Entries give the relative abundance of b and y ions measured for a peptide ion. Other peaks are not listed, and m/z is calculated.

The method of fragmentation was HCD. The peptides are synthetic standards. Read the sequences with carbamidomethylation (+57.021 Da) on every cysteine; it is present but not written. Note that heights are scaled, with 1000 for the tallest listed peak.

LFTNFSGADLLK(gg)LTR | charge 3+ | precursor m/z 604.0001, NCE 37
175.119=260 <y1>
261.160=340 <b2>
276.167=330 <y2>
316.198=40 <y4^2>
362.207=50 <b3>
372.740=70 <y5^2>
389.251=610 <y3>
429.282=30 <y6^2>
476.250=20 <b4>
522.314=20 <y8^2>
550.825=20 <y9^2>
594.341=30 <y10^2>
623.319=40 <b5>
631.389=1000 <y4>
667.875=20 <y11^2>
724.896=10 <y12^2>
744.473=720 <y5>
767.372=20 <b7>
857.557=350 <y6>
953.436=30 <b9>
972.584=390 <y7>
1043.621=170 <y8>
1100.642=460 <y9>
1187.674=510 <y10>
1334.743=150 <y11>

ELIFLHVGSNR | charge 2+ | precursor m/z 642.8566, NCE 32
175.119=80 <y1>
243.134=760 <b2>
289.162=30 <y2>
335.175=350 <y6^2>
356.218=350 <b3>
376.194=50 <y3>
391.717=140 <y7^2>
433.215=540 <y4>
465.251=270 <y8^2>
503.286=150 <b4>
521.793=230 <y9^2>
532.284=540 <y5>
578.335=50 <y10^2>
616.370=40 <b5>
669.343=1000 <y6>
753.429=70 <b6>
782.427=520 <y7>
852.498=30 <b7>
929.495=610 <y8>
1042.579=180 <y9>

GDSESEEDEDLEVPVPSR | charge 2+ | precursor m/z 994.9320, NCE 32
173.056=20 <b2>
175.119=60 <y1>
260.088=50 <b3>
262.151=20 <y2>
359.204=460 <y3>
389.130=30 <b4>
458.272=40 <y4>
476.162=10 <b5>
555.325=1000 <y5>
605.205=20 <b6>
654.393=270 <y6>
734.247=20 <b7>
783.436=120 <y7>
849.274=20 <b8>
896.520=110 <y8>
978.317=10 <b9>
1011.547=90 <y9>
1093.344=10 <b10>
1140.589=70 <y10>
1255.616=120 <y11>
1384.659=110 <y12>
1513.702=50 <y13>
1600.734=70 <y14>

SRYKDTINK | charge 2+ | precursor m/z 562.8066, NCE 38
147.113=810 <y1>
261.156=690 <y2>
475.287=160 <y4>
535.299=160 <b4>
650.326=1000 <b5>
751.373=480 <b6>
864.457=370 <b7>
978.500=360 <b8>

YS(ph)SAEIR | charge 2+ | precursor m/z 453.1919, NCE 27
175.119=240 <y1>
244.645=20 <y4^2>
288.203=820 <y2>
331.069=230 <b2>
417.246=390 <y3>
488.283=640 <y4>
575.315=1000 <y5>
618.181=10 <b5>
742.313=360 <y6>